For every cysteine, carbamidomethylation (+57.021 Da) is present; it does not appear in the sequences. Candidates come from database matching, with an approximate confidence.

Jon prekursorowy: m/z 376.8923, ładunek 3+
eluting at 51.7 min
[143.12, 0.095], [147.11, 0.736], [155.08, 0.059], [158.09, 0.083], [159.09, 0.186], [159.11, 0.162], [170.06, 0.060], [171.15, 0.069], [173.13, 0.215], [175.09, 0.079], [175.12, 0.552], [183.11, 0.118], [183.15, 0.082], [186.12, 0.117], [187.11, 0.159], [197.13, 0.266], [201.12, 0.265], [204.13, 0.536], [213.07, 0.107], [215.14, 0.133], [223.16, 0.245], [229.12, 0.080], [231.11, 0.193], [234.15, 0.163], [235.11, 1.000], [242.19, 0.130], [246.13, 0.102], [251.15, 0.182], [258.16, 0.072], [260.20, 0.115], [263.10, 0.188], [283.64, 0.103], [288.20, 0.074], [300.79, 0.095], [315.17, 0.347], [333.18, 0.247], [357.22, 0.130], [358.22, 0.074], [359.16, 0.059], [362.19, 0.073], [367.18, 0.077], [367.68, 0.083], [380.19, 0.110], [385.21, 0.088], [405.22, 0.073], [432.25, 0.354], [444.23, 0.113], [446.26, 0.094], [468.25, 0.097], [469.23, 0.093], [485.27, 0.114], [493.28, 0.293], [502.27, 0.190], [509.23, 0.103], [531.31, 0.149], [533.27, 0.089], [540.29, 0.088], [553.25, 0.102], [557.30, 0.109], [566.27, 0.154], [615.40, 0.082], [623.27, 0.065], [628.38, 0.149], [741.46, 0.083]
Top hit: LKDIQVVEGK
Conf.: 98%
Formula: C50H89N13O16
Calculated monoisotopic mass: 1127.6550 Da
Matched intensity: 30%
Bonds covered: 7 of 9
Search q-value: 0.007
Neutral mass: 1127.655 Da
Order not fixed by the main ion series: L1-K2, I4-Q5
Ion assignments: y1 147.11; y2-H2O 186.12; y2-NH3 187.11; y2 204.13; b2 242.19; y7^3+ 258.16; y3-H2O 315.17; y3 333.18; b3 357.22; internal VVEG 385.21; y4 432.25; internal KDIQ 485.27; y5 531.31

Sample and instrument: Species sampled: Rattus norvegicus. Recorded for this sample: strain: Sprague-Dawley; material: liver; treatment: none (standard diet alone); dose: 0 mg/kg body weight; medium: standard diet; time: 12 weeks. The enzyme used for digestion was trypsin. Fragmentation: HCD; instrument: Q Exactive.